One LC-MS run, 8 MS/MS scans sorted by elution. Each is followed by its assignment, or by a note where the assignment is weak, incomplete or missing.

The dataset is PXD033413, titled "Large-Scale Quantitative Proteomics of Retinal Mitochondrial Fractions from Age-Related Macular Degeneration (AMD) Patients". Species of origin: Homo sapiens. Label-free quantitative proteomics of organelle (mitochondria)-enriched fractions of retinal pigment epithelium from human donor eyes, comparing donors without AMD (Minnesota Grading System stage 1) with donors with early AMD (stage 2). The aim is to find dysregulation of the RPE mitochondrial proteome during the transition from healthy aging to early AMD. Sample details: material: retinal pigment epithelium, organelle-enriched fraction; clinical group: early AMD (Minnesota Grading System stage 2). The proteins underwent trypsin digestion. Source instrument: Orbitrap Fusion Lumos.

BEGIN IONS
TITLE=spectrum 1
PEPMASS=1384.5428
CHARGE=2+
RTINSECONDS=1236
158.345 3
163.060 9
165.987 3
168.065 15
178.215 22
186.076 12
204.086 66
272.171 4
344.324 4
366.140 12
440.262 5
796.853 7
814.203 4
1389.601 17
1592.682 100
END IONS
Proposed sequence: no reliable match

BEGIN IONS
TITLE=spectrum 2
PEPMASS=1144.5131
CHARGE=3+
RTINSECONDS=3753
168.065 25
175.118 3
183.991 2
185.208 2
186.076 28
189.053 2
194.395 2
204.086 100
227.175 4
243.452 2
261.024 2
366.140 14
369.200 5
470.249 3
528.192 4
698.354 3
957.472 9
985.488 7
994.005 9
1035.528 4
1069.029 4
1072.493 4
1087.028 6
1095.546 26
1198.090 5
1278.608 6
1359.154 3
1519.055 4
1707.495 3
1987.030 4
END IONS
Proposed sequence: ILLTC[Carbamidomethyl]SLNDSATEVTGHR plus an N-glycan near 1445 Da; its composition is open, probability 0.90
Peak labels:
168.065 → ox HexNAc-2H2O
175.118 → y1
186.076 → ox HexNAc-H2O
204.086 → ox HexNAc
227.175 → b2
366.140 → ox HexHexNAc
369.200 → y3
470.249 → y4
528.192 → ox Hex2HexNAc
698.354 → y6
957.472 → y9
994.005 → Y0 2+
1072.493 → y10
1095.546 → Y1 2+
1359.154 → Y4 2+

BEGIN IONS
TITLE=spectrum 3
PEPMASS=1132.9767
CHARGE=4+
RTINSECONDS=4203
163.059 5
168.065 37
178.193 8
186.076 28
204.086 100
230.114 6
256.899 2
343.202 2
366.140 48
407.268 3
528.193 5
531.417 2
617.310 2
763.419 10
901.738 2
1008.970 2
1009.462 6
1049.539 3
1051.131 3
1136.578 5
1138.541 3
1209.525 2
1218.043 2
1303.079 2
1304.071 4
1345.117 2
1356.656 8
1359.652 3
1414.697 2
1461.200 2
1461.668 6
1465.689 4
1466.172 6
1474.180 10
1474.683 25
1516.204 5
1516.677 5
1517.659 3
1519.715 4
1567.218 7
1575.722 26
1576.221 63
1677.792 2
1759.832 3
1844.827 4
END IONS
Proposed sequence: TQLGN[Glycan:HexNAc3Hex6]C[Carbamidomethyl]SGIGDSTHYGYSTGQPC[Carbamidomethyl]VFIK, probability 0.90
Peak labels:
168.065 → ox HexNAc-2H2O
186.076 → ox HexNAc-H2O
204.086 → ox HexNAc
230.114 → b2
343.202 → b3
366.140 → ox HexHexNAc
407.268 → y3
528.193 → ox Hex2HexNAc
617.310 → int. PC[Carbamidomethyl]VFI
763.419 → y6
1008.970 → y18 2+
1049.539 → y9
1136.578 → y10
1303.079 → y24 2+
1356.656 → y12
1474.180 → Y0 2+
1474.683 → Y0 2+ isotope
1519.715 → y13
1575.722 → Y1 2+
1576.221 → Y1 2+ isotope
1844.827 → y16

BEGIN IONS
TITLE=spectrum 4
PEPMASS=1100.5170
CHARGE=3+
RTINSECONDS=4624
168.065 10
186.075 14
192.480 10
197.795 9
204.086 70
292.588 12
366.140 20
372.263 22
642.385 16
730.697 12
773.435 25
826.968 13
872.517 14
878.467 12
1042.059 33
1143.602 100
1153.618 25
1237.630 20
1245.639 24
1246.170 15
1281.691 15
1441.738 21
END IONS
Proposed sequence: TN[Glycan:HexNAc2Hex5]ITLVC[Carbamidomethyl]KPGDLESAPVLR, probability 0.90
Peak labels:
168.065 → ox HexNAc-2H2O
186.075 → ox HexNAc-H2O
204.086 → ox HexNAc
366.140 → ox HexHexNAc
642.385 → b6
1042.059 → Y0 2+
1143.602 → Y1 2+
1153.618 → y11
1281.691 → y12
1441.738 → b13

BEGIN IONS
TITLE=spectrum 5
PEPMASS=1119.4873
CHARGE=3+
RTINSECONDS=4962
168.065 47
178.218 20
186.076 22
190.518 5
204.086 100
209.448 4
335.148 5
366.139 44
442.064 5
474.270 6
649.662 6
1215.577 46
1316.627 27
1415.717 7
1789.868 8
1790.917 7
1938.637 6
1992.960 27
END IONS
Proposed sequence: no peptide assigned

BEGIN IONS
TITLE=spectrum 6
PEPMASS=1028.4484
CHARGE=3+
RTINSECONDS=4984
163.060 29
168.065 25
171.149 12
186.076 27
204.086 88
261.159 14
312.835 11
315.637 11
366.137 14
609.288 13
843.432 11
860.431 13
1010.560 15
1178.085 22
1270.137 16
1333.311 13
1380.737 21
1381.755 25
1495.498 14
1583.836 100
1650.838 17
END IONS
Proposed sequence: no reliable match

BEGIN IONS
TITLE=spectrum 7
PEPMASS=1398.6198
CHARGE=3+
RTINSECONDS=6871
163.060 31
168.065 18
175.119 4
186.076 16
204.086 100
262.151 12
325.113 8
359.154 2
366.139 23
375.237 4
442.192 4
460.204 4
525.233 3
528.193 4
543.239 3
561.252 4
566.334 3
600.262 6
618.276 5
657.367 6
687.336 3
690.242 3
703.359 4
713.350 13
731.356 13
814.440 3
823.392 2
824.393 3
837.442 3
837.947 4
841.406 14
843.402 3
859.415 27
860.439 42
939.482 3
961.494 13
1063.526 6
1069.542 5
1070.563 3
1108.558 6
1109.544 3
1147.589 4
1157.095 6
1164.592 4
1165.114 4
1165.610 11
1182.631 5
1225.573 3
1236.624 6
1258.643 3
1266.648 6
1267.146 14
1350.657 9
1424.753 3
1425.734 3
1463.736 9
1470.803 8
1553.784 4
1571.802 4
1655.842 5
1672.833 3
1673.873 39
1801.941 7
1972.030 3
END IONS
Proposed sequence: TAADTTGLQPILNQFTPAN[Glycan:HexNAc2Hex9]ISR, probability 0.90
Peak labels:
168.065 → ox HexNAc-2H2O
175.119 → y1
186.076 → ox HexNAc-H2O
204.086 → ox HexNAc
262.151 → y2
359.154 → b4
366.139 → ox HexHexNAc
375.237 → y3
442.192 → b5-H2O
460.204 → b5
528.193 → ox Hex2HexNAc
543.239 → b6-H2O
561.252 → b6
600.262 → b7-H2O
618.276 → b7
657.367 → y6
703.359 → a8
713.350 → b8-H2O
731.356 → b8
841.406 → b9-H2O
859.415 → b9
1069.542 → b11
1070.563 → y20-NH3 2+
1147.589 → y10
1165.114 → Y0 2+
1165.610 → b12-NH3
1182.631 → b12
1266.648 → Y1 2+
1267.146 → Y1 2+ isotope
1424.753 → b14
1470.803 → y13
1553.784 → b15-H2O
1571.802 → b15
1655.842 → b16-NH3
1672.833 → b16

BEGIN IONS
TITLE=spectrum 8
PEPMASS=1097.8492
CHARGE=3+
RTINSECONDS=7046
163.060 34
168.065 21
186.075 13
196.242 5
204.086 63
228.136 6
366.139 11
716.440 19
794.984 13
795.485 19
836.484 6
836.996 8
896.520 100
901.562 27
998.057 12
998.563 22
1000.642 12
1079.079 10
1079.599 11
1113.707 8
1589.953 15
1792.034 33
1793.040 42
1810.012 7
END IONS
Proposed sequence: LN[Glycan:HexNAc2Hex8]FTLVGKPLLAFR, probability 0.90
Peak labels:
168.065 → ox HexNAc-2H2O
186.075 → ox HexNAc-H2O
204.086 → ox HexNAc
228.136 → b2
366.139 → ox HexHexNAc
716.440 → y6
794.984 → Y0 2+
795.485 → Y0 2+ isotope
896.520 → Y1 2+
901.562 → y8
998.057 → Y2 2+
998.563 → Y2 2+ isotope
1000.642 → y9
1079.079 → Y3 2+
1113.707 → y10
1792.034 → Y1
1793.040 → Y1 isotope